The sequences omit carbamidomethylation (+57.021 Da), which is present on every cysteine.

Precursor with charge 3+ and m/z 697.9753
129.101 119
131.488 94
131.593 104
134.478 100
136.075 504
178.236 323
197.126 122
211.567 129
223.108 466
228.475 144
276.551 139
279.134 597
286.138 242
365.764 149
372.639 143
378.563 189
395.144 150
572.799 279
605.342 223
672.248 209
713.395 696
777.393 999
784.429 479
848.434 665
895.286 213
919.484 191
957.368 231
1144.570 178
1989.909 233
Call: YCAYNIGDESAAGDLVAM[Oxidation]R
Match probability: 90%
Close rivals: -
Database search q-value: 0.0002
Observed mass: 2090.904 Da
Stretches of unproven order: Y1-A3, Y4-N5, I6-D8, E9-S10, G13-D14, L15-R19
Fragment matches:
m/z 136.075: imm Y
m/z 395.144: b(3)
m/z 605.342: y(5)
m/z 672.248: b(5)
m/z 713.395: y(7)-CH4SO
m/z 777.393: y(7)
m/z 848.434: y(8)
m/z 919.484: y(9)
m/z 957.368: b(8)

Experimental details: Species in the dataset: Spodoptera frugiperda and Trichoplusia ni. Conditions of this sample: strain: High Five; material: cells; extract: tryptic peptides, high pH reversed-phase prefractionated; method: MaxQuant Andromeda peak list, HCD FTMS. Peptides were produced with trypsin as the protease. Fragment peaks have been charge-reduced to 1+ wherever their charge could be determined.